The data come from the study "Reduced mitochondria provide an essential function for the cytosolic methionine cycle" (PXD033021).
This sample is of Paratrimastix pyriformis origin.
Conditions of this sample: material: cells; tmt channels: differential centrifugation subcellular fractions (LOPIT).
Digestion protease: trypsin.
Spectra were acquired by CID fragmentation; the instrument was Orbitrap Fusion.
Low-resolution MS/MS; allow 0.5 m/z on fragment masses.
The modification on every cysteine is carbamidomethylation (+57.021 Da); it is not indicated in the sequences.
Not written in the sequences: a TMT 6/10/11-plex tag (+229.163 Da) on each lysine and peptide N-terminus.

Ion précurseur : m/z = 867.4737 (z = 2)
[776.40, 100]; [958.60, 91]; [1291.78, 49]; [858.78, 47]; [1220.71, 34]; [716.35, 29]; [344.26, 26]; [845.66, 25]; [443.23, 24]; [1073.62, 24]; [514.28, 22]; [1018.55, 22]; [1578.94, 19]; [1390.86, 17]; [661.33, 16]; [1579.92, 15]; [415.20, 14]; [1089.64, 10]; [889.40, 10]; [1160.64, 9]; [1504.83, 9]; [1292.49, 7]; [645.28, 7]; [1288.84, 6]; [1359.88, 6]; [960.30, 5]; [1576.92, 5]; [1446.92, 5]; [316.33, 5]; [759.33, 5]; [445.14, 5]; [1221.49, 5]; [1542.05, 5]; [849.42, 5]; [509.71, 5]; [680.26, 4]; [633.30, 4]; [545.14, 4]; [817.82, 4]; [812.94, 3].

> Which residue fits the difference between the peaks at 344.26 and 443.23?
The difference is 98.97, which corresponds to valine (V), residue mass 99.07.

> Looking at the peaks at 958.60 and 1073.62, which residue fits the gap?
A gap of 115.02 fits aspartate (D), residue mass 115.03.

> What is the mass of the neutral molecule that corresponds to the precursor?
Applying (m/z − 1.00728) × 2 yields 1732.933 Da.

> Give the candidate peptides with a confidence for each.
NVAFDIEAAQASLR
Probability correct: 99%

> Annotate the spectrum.
  776.40 b5
  958.60 y9
  1291.78 y12
  858.78 precursor-H2O^2+
  1220.71 y11
  716.35 y7
  344.26 b1
  845.66 y8
  443.23 b2
  1073.62 y10
  514.28 b3
  1018.55 b7
  1390.86 y13
  661.33 b4
  415.20 a2
  1089.64 b8
  889.40 b6
  1160.64 b9
  645.28 y6
  1288.84 b10
  1359.88 b11
  1446.92 b12
  316.33 a1
  759.33 b5-NH3
  1542.05 b13-H2O
  633.30 a4